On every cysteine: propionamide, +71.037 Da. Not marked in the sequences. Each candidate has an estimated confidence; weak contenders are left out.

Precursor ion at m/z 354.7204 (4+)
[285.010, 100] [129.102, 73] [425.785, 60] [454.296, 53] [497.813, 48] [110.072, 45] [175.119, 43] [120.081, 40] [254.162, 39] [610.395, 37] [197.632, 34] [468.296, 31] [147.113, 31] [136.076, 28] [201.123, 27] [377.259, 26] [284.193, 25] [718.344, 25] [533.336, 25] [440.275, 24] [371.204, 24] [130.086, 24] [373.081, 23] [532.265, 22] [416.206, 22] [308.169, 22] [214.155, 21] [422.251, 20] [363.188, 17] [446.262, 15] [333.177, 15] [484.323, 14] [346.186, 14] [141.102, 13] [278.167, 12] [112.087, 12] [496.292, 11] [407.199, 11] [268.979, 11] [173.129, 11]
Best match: PRPASGPIRPIVR
Match confidence: 0.99
Mods: none | Error: +0.3 ppm | Share of listed intensity explained: 34% | Bond coverage: 9 of 12 | Organism: Homo sapiens | Termini: one end was not made by the enzyme | Residues the ladder does not order: I8-R9, P10-V12
Assigned peaks:
m/z 175.119: y1
m/z 484.323: y4
m/z 377.259: y6++
m/z 425.785: y7++
m/z 284.193: y7+++
m/z 454.296: y8++
m/z 497.813: y9++
m/z 533.336: y10++
m/z 440.275: y12+++
m/z 254.162: b2
m/z 422.251: b4
m/z 112.087: immonium R-NH3

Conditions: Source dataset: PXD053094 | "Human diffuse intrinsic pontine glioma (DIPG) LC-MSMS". The sample comes from Homo sapiens. Experimental condition: material: anti-Flag immunoprecipitate from whole-cell lysate; extract: Flag affinity pull-down, SDS-PAGE gel bands. The protein sample was treated with trypsin for digestion. The instrument in this experiment was Q Exactive HF; ions were fragmented by HCD.